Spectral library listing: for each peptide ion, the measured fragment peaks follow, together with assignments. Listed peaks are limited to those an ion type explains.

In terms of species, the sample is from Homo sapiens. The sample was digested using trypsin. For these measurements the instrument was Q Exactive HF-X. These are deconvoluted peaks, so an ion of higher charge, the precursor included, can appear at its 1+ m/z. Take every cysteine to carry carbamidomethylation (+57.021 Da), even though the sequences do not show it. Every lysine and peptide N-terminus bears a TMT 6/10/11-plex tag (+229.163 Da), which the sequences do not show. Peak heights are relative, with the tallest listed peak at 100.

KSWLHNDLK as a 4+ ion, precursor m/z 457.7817
110.0715 (100%) H immonium
159.0922 (7%) W immonium
230.1709 (55%) whole tag
252.1102 (4%) int HN
376.2768 (66%) y1+
487.3163 (26%) b4++
489.3610 (31%) y2+
559.4349 (3%) a1+
587.4304 (5%) b1+
604.3892 (14%) y3+
646.4670 (7%) a2+
674.4620 (22%) b2+
701.4088 (6%) y4-NH3+
718.4322 (11%) y4+
832.5469 (84%) a3+
842.5309 (3%) b3-H2O+
860.5416 (99%) b3+
1082.6901 (24%) a5+
1110.6865 (13%) b5+
1322.7307 (12%) b7-NH3+
Probability correct: 99%

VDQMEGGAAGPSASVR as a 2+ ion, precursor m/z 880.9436
101.0712 (4%) Q immonium
112.0872 (4%) R-NH3 immonium
158.0929 (7%) y1-NH3+
159.1133 (5%) int SV-CO
175.1195 (49%) y1+
187.1083 (4%) int SV
230.1710 (100%) whole tag
244.0936 (4%) int DQ
257.1617 (5%) y2-NH3+
274.1884 (6%) y2+
301.2447 (37%) a1+
329.2397 (35%) b1+
344.1939 (5%) y3-NH3+
361.2205 (6%) y3+
432.2582 (5%) y4+
444.2669 (94%) b2+
544.3316 (9%) a3+
572.3261 (32%) b3+
599.3159 (6%) y6-NH3+
616.3429 (8%) y6+
656.3391 (10%) y7-NH3+
673.3654 (21%) y7+
703.3668 (17%) b4+
744.4022 (10%) y8+
815.4404 (5%) y9+
832.4100 (20%) b5+
889.4313 (6%) b6+
929.4834 (17%) y11+
946.4528 (17%) b7+
1017.4911 (32%) b8+
1058.5265 (24%) y12+
1088.5282 (24%) b9+
1145.5496 (24%) b10+
1299.6094 (10%) y14-H2O+
1415.6346 (5%) y15-NH3+
Probability correct: 99%

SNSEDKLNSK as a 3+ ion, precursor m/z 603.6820
230.1710 (100%) whole tag
289.2081 (3%) a1+
317.2032 (8%) b1+
376.2767 (14%) y1+
577.3536 (13%) y3+
597.6803 (3%) parent-H2O+++
647.3225 (5%) b4+
690.4393 (7%) y4+
762.3491 (23%) b5+
1047.6953 (28%) y5+
1119.6016 (5%) b6+
1162.7260 (4%) y6+
1232.6901 (3%) b7+
1346.7345 (7%) b8+
1492.8428 (4%) y9+
Probability correct: 99%

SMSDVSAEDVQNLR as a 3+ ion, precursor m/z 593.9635
101.0712 (4%) Q immonium
102.0552 (7%) E immonium
104.0531 (4%) M immonium
112.0872 (4%) R-NH3 immonium
158.0929 (8%) y1-NH3+
159.0769 (6%) int SA
173.0926 (4%) int AE-CO
175.1195 (26%) y1+
187.1083 (8%) int VS
201.0876 (5%) int AE
228.1351 (4%) int VQ
230.1710 (25%) whole tag
245.0775 (4%) int ED
288.2045 (5%) y2+
316.1149 (5%) int AED
317.2031 (6%) b1+
385.2205 (5%) y3-NH3+
402.2471 (10%) y3+
448.2436 (8%) b2+
513.2787 (6%) y4-NH3+
517.2661 (3%) b3-H2O+
530.3061 (19%) y4+
535.2769 (11%) b3+
629.3750 (23%) y5+
632.2930 (4%) b4-H2O+
650.3035 (100%) b4+
744.4028 (20%) y6+
749.3724 (14%) b5+
818.3944 (11%) b6-H2O+
836.4048 (7%) b6+
855.4347 (4%) y7-H2O+
873.4450 (7%) y7+
944.4838 (3%) y8+
1151.5125 (3%) b9+
Probability correct: 99%

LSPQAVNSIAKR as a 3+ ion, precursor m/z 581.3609
101.0711 (6%) Q immonium
112.0871 (3%) R-NH3 immonium
175.1194 (19%) y1+
230.1709 (100%) whole tag
315.2602 (15%) a1+
343.2552 (18%) b1+
430.2874 (18%) b2+
499.3454 (3%) a3+
586.3901 (5%) y3-NH3+
655.3994 (11%) b4+
726.4376 (10%) b5+
900.5483 (3%) y6-NH3+
917.5756 (4%) y6+
1016.6441 (4%) y7+
1087.6809 (6%) y8+
Probability correct: 99%